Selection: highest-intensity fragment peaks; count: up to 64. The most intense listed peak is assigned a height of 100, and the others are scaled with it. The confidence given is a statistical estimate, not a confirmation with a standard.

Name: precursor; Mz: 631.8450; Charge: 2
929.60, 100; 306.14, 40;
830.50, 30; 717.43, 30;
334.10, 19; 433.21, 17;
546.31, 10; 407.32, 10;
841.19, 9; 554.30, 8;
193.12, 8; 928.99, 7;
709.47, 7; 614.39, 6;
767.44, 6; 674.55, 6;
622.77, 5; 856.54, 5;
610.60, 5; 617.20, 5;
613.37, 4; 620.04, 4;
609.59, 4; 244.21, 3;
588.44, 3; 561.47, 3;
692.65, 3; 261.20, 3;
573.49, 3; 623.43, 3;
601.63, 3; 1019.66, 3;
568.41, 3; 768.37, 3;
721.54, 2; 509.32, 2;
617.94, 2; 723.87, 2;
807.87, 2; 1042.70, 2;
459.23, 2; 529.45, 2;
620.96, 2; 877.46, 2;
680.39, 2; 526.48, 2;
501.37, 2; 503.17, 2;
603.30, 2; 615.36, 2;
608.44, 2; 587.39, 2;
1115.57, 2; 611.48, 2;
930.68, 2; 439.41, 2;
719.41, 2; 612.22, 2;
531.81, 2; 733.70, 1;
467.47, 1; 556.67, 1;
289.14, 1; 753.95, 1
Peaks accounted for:
y2 +PK 244.21
y3 +Y 407.32
y4 +F 554.30
y5 +Y 717.43
y6 +L 830.50
y7 +V 929.60
y8 +I 1042.70
b2 +(+57.02)-YI 334.10
b3 +V 433.21
b4 +L 546.31
b5 +Y 709.47
b6 +F 856.54
b7 +Y 1019.66
a1 193.12
a2 306.14
y7 13C 930.68
Interpretation: (+57.02)-YIVLYFYPK [85%]
Calculated monoisotopic mass: 1261.6747 Da
Matched intensity: 68%
Source protein: Peroxiredoxin Bcp (ygaF, Q796Y8)
Taxon: Bacillus subtilis
Observed mass: 1261.675 Da
Order taken from the database: P8-K9

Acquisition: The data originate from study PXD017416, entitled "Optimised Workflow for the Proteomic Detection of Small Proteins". The sample was obtained from Bacillus subtilis subsp. subtilis str. 168. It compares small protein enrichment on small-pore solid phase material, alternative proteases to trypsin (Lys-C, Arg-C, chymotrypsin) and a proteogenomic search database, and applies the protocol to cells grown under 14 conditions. Protease for the digest: trypsin. These are CID spectra. Fragment masses are of low resolution, good to about 0.5 m/z.